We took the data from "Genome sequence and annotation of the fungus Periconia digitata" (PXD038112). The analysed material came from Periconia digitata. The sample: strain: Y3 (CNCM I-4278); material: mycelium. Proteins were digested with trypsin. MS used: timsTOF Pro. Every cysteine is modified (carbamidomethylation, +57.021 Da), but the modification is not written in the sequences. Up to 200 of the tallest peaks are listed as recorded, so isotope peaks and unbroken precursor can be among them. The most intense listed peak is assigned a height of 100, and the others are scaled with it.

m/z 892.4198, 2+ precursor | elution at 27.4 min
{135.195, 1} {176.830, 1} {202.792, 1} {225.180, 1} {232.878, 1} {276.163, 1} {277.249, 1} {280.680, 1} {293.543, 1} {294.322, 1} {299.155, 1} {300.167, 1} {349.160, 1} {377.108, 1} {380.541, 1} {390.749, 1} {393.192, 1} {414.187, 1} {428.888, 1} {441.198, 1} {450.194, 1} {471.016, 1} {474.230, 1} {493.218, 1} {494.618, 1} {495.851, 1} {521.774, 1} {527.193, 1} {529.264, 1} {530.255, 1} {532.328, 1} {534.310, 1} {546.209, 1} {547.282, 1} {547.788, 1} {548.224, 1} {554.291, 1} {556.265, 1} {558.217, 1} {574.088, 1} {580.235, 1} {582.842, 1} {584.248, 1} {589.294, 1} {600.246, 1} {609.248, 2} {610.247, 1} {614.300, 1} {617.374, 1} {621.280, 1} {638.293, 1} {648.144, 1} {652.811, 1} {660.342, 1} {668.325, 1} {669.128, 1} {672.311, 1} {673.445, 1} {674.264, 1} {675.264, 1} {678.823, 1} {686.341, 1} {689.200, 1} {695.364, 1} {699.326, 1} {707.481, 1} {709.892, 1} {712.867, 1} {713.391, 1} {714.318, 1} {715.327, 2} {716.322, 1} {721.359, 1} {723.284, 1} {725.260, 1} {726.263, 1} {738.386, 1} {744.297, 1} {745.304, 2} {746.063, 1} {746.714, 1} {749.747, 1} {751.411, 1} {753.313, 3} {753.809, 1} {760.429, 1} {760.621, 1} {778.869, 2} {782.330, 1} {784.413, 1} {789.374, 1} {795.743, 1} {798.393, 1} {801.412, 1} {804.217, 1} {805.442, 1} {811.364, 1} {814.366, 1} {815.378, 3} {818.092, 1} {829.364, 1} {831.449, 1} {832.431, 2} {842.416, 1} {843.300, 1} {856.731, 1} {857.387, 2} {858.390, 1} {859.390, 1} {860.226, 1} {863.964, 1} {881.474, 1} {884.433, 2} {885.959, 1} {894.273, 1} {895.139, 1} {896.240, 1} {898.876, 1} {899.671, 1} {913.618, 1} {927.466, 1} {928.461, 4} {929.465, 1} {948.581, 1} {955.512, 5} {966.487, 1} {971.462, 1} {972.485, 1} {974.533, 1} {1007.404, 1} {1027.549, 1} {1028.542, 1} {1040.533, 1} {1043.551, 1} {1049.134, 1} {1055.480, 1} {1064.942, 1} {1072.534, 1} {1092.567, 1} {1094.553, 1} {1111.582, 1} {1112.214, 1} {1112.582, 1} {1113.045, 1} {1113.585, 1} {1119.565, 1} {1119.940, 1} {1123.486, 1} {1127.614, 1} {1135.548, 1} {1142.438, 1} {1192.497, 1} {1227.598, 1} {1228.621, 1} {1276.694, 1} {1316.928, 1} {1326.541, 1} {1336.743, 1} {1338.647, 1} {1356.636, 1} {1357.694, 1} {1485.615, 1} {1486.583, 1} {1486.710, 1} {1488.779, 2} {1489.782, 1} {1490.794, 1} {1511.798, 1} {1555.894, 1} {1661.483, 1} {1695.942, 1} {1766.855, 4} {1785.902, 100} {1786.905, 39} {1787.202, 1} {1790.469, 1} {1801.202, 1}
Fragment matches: y7 = 814.366, y8 +L = 927.466, y9 +L = 1040.533, y10 +A = 1111.582, b7 = 744.297, b8 +L = 857.387, y5-18 = 638.293, y10-17 = 1094.553, y10-18(2+) = 547.282, y10-17(2+) = 547.788, y12-17 = 1338.647, b8 13C = 858.390, b8 13C2 = 859.390, y10 13C = 1112.582, y10 13C2 = 1113.585
Possible peptides:
1) DLAEEDALLTGQHTDR, probability 60%